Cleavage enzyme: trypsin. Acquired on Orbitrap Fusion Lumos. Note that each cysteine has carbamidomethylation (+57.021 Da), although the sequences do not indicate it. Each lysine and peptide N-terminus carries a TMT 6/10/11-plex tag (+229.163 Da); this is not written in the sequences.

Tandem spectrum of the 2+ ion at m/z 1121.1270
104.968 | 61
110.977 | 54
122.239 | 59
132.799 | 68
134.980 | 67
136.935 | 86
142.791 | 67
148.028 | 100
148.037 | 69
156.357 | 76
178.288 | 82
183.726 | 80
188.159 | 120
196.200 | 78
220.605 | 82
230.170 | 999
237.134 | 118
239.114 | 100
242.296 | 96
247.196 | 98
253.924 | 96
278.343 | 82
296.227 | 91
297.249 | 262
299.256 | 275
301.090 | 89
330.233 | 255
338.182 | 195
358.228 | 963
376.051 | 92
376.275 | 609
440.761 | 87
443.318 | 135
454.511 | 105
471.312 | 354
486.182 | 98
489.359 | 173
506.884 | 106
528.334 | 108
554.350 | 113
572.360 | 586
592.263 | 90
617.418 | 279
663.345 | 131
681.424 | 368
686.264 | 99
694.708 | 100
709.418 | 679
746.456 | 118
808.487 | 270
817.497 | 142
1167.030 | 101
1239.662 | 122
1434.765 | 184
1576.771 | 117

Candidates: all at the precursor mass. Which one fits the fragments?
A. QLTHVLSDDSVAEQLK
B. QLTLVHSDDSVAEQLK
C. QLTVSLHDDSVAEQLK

Answer: A
Per candidate, the matched b and y ions number 11 for A, 9 for B and 9 for C.

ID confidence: secure, 99%
Interpreted peaks:
  376.275 y1
  489.359 y2
  617.418 y3
  746.456 y4
  817.497 y5
  358.228 b1
  471.312 b2
  572.360 b3
  709.418 b4
  808.487 b5
  663.345 b10²⁺
  554.350 b3-H2O
  330.233 a1
  443.318 a2
  681.424 a4
  237.134 internal HV
  239.114 internal TH
  338.182 internal THV
  230.170 cleaved tag